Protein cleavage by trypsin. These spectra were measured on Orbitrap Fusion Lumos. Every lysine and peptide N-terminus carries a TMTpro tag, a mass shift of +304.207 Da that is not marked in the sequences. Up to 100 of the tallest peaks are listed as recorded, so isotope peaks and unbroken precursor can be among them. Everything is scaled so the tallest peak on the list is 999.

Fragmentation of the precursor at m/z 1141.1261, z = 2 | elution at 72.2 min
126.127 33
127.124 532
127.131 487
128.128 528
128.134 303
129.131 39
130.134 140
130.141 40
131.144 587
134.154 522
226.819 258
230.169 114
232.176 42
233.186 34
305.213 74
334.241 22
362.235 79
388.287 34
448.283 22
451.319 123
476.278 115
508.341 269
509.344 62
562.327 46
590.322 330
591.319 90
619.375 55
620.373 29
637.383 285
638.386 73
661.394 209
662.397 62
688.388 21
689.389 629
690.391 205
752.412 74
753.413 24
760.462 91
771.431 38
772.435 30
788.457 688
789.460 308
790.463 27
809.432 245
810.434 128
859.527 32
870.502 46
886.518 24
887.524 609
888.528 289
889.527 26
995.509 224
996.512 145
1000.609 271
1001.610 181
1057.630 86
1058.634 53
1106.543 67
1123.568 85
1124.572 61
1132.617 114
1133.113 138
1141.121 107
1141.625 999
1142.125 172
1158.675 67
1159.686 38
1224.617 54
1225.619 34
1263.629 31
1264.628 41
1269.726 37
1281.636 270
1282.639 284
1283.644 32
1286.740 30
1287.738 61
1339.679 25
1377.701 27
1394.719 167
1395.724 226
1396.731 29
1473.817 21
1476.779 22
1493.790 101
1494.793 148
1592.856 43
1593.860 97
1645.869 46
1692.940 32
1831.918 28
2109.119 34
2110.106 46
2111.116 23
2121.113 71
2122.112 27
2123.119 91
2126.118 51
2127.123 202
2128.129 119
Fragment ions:
mz,ion
451.319,y1
508.341,y2
637.383,y3
752.412,y4
809.432,y5
995.509,y6
1123.568,y7
1224.617,y8
1281.636,y9
1394.719,y10
1493.790,y11
1592.856,y12
362.235,b1
476.278,b2
590.322,b3
689.389,b4
788.457,b5
887.524,b6
1000.609,b7
1057.630,b8
1158.675,b9
1286.740,b10
619.375,y3-H2O
1106.543,y7-NH3
1263.629,y9-H2O
1377.701,y10-NH3
771.431,b5-NH3
870.502,b6-NH3
334.241,a1
448.283,a2
562.327,a3
661.394,a4
760.462,a5
859.527,a6
1132.617,parent-NH3^2
1141.121,parent^2
305.213,whole tag
126.127,reporter
127.124,reporter
127.131,reporter
128.128,reporter
128.134,reporter
129.131,reporter
130.134,reporter
130.141,reporter
131.144,reporter
134.154,reporter
509.344,y2 isotope
620.373,y3-H2O isotope
638.386,y3 isotope
662.397,a4 isotope
690.391,b4 isotope
753.413,y4 isotope
772.435,b5-NH3 isotope
789.460,b5 isotope
790.463,b5 2nd isotope
810.434,y5 isotope
888.528,b6 isotope
889.527,b6 2nd isotope
996.512,y6 isotope
1001.610,b7 isotope
1058.634,b8 isotope
1124.572,y7 isotope
1133.113,parent-NH3^2 isotope
1159.686,b9 isotope
1225.619,y8 isotope
1264.628,y9-H2O isotope
1282.639,y9 isotope
1283.644,y9 2nd isotope
1395.724,y10 isotope
1396.731,y10 2nd isotope
1494.793,y11 isotope
Sequences that fit:
1. GNNVVVLGTQWGDEGK: very strong, 99%
Modifications: only the fixed ones; Chemical formula: C88[13C]14H163N23[15N]4O31; Calculated mass: 2280.2359 Da; Matched intensity: 81%; Cleavages seen: 15 of 15; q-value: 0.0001